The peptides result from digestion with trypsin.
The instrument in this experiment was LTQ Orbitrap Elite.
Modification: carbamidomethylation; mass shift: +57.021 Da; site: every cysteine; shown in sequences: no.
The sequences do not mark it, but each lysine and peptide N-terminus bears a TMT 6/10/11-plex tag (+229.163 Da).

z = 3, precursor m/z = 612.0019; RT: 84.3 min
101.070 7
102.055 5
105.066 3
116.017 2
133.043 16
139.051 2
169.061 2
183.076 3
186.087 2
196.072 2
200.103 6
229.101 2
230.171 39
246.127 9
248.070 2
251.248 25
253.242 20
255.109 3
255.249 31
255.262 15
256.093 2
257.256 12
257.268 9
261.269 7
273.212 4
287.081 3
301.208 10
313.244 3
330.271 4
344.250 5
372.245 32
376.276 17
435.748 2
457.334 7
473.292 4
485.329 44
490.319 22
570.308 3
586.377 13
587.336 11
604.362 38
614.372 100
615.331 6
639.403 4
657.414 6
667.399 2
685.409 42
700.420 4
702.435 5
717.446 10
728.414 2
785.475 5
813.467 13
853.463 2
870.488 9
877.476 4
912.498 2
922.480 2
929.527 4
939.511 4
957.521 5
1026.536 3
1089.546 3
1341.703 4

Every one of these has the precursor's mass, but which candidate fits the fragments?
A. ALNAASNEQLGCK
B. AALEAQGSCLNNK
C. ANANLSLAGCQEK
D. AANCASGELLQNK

It is B, AALEAQGSCLNNK.

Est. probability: 0.99
Explained peaks: 101.070 (immonium Q) | 102.055 (immonium E) | 133.043 (immonium C(cam)) | 186.087 (internal-QG) | 200.103 (internal-AQ) | 230.171 (tag ion) | 248.070 (internal-SC) | 273.212 (a(1)) | 301.208 (b(1)) | 344.250 (a(2)) | 372.245 (b(2)) | 376.276 (y(1)) | 457.334 (a(3)) | 473.292 (y(2)-NH3) | 485.329 (b(3)) | 490.319 (y(2)) | 586.377 (a(4)) | 587.336 (y(3)-NH3) | 604.362 (y(3)) | 614.372 (b(4)) | 657.414 (a(5)) | 667.399 (b(5)-H2O) | 685.409 (b(5)) | 700.420 (y(4)-NH3) | 717.446 (y(4)) | 785.475 (a(6)) | 813.467 (b(6)) | 853.463 (b(7)-NH3) | 870.488 (b(7)) | 877.476 (y(5)) | 929.527 (a(8)) | 939.511 (b(8)-H2O) | 957.521 (b(8))